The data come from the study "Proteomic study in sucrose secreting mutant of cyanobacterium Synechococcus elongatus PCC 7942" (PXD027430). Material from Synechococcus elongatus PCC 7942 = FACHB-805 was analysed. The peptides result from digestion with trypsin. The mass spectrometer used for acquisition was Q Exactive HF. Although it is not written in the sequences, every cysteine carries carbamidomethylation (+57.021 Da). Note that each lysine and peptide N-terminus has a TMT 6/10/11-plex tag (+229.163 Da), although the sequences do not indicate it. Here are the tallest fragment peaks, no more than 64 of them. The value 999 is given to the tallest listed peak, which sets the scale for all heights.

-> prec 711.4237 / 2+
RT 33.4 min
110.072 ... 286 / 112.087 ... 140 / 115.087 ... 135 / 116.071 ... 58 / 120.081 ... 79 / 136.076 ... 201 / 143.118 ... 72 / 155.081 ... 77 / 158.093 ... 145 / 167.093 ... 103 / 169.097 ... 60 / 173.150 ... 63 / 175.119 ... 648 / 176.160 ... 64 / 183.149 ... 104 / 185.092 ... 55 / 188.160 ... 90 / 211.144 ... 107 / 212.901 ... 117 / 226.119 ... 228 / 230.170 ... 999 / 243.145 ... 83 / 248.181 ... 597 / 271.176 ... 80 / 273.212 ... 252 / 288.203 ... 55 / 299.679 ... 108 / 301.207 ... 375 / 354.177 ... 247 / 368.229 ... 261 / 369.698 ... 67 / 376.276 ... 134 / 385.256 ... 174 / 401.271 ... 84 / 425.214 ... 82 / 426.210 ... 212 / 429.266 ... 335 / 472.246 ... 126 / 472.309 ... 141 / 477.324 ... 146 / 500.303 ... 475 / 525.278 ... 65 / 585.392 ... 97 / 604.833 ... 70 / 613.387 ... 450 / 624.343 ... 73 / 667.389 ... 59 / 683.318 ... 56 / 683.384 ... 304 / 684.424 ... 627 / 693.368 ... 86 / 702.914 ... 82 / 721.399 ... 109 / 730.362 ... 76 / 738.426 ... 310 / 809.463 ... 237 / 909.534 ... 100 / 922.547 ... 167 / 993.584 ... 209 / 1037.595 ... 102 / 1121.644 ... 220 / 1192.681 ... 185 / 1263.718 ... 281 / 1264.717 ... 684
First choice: AQAIAPQQPLR
Confidence in the match: 99%
Chemical formula: C60[13C]4H109N18[15N]O17
Calculated monoisotopic mass: 1420.8353 Da
Intensity explained: 62%
Observed mass: 1420.833 Da
Labelled peaks:
110.072 ... 286 ? / 112.087 ... 140 R-17 immonium / 115.087 ... 135 ? / 116.071 ... 58 ? / 120.081 ... 79 ? / 136.076 ... 201 ? / 143.118 ... 72 ? / 155.081 ... 77 ? / 158.093 ... 145 y1-17 / 167.093 ... 103 ? / 169.097 ... 60 internal AP / 173.150 ... 63 ? / 175.119 ... 648 y1 / 176.160 ... 64 ? / 183.149 ... 104 internal PL-28 / 185.092 ... 55 ? / 188.160 ... 90 ? / 211.144 ... 107 internal PL / 212.901 ... 117 ? / 226.119 ... 228 internal PQ / 230.170 ... 999 whole tag / 243.145 ... 83 ? / 248.181 ... 597 ? / 271.176 ... 80 y2-17 / 273.212 ... 252 a1 / 288.203 ... 55 y2 / 299.679 ... 108 ? / 301.207 ... 375 b1 / 354.177 ... 247 internal PQQ / 368.229 ... 261 y3-17 / 369.698 ... 67 ? / 376.276 ... 134 ? / 385.256 ... 174 y3 / 401.271 ... 84 a2 / 425.214 ... 82 internal APQQ / 426.210 ... 212 ? / 429.266 ... 335 b2 / 472.246 ... 126 ? / 472.309 ... 141 a3 / 477.324 ... 146 ? / 500.303 ... 475 b3 / 525.278 ... 65 ? / 585.392 ... 97 a4 / 604.833 ... 70 ? / 613.387 ... 450 b4 / 624.343 ... 73 y5-17 / 667.389 ... 59 ? / 683.318 ... 56 ? / 683.384 ... 304 ? / 684.424 ... 627 b5 / 693.368 ... 86 ? / 702.914 ... 82 p-17^2 / 721.399 ... 109 y6-17 / 730.362 ... 76 ? / 738.426 ... 310 y6 / 809.463 ... 237 y7 / 909.534 ... 100 b7 / 922.547 ... 167 y8 / 993.584 ... 209 y9 / 1037.595 ... 102 b8 / 1121.644 ... 220 y10 / 1192.681 ... 185 ? / 1263.718 ... 281 ? / 1264.717 ... 684 ?